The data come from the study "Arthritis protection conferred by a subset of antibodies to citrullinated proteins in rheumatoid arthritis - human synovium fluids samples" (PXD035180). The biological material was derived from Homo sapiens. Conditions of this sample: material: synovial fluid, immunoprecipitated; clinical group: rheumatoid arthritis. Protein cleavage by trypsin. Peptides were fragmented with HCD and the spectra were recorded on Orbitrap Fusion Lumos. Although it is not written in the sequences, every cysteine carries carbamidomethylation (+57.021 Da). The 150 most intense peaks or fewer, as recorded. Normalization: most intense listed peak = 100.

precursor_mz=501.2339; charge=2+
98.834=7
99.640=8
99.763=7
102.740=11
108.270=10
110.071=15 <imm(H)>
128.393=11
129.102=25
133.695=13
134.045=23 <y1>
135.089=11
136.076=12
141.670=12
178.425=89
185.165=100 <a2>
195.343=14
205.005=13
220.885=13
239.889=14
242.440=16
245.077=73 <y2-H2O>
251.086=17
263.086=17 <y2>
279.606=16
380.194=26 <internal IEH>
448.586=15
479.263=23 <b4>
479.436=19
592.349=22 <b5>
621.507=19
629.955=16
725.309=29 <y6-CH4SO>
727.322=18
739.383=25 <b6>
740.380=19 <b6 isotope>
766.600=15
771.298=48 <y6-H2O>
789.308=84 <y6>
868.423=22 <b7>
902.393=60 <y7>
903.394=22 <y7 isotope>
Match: VIEHIM[Oxidation]ED 99%
Modified residues: oxidation on M6
Calculated monoisotopic mass: 1000.4535 Da
Intensity explained: 59%
Bond coverage: 6 of 7
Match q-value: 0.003
Cleavage: one end was not made by the enzyme
Residues the ladder does not order: E3-H4